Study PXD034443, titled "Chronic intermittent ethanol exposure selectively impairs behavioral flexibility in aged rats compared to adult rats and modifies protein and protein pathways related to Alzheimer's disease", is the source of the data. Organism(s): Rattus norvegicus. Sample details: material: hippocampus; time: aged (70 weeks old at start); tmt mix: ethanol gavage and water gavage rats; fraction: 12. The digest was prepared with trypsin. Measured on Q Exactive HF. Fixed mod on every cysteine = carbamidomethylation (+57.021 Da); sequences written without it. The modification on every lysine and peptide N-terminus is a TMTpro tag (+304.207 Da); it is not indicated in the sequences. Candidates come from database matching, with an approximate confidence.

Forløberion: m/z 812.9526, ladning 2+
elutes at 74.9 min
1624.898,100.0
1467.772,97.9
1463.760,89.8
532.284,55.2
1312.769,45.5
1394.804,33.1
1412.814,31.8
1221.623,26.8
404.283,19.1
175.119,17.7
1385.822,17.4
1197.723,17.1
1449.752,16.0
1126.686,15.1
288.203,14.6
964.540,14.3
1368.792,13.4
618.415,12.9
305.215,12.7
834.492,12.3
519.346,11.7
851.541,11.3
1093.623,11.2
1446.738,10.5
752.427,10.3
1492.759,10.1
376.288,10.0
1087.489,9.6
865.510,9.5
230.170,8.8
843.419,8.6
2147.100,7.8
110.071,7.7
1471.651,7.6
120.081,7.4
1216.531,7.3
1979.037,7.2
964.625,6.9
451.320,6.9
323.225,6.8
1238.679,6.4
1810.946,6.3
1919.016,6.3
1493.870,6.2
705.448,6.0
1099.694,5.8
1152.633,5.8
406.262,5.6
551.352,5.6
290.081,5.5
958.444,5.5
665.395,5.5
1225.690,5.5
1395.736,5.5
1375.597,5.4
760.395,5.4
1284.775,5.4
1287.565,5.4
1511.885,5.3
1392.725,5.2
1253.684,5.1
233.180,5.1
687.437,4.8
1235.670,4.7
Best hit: VFNSIIDASAQR (near certain)
Mods: only the fixed ones | Precursor mass error: +0.1 ppm | Explained intensity: 30% | Bonds covered: 7 of 11 | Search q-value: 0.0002
Peak assignments: 1624.898 (p); 532.284 (y5); 1221.623 (y11); 404.283 (b1); 175.119 (y1); 305.215 (tag ion); 1093.623 (b7); 752.427 (b4); 376.288 (a1); 865.510 (b5); 120.081 (imm(F)); 551.352 (b2); 665.395 (b3); 760.395 (y7)